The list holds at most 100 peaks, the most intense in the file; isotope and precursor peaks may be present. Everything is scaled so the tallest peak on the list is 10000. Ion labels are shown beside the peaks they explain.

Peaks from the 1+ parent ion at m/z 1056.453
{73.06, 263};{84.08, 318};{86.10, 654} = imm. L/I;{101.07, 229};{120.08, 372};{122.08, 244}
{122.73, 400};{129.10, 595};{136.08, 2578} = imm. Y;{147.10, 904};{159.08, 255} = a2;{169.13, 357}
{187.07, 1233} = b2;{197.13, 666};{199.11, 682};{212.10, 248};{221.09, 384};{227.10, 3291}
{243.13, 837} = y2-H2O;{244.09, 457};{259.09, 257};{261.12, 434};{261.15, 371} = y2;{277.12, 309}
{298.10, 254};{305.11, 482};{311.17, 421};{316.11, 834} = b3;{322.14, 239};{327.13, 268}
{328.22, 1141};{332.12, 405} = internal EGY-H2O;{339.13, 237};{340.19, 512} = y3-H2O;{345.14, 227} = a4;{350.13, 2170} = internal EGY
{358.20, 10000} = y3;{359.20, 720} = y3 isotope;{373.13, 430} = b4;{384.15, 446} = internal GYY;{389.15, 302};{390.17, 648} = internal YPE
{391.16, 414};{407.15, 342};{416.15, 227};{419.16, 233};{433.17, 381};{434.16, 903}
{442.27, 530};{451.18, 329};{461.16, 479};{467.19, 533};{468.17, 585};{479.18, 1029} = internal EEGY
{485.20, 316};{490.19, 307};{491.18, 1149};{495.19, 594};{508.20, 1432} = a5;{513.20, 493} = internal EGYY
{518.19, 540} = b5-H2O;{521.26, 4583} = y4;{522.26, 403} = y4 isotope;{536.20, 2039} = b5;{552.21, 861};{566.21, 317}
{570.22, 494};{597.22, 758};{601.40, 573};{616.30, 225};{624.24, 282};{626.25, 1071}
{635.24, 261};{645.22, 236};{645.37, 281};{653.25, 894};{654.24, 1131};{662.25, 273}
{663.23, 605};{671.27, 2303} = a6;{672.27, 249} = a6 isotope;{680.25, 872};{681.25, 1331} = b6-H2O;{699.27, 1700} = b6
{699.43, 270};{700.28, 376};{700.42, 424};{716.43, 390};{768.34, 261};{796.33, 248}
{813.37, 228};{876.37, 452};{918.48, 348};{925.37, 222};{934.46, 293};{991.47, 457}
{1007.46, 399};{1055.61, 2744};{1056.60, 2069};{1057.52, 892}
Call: GEEGYYPEL
Probability correct: 0.99
Could also be: none
Modifications: none; Chemical formula: C48H65N9O18; Share of listed intensity explained: 49%; Bond coverage: 6 of 8; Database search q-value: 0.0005; Protein match: Sperm-associated antigen 1 (SPAG1, Q07617); Protein positions: 49-57; Organism: Homo sapiens; Observed mass: 1055.446 Da; Residues whose order the peaks leave open: G1-E2, E8-L9

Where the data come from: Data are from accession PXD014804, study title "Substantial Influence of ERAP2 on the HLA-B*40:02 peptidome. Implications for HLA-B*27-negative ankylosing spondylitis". The sample was obtained from Homo sapiens. The sample: strain: HMy2.C1R transfected with HLA-B*40:02; material: B lymphoblastoid cells; extract: HLA class I-bound peptides (W6/32 immunoaffinity, acid elution). Digestion enzyme: none used. Acquisition: HCD on Q Exactive.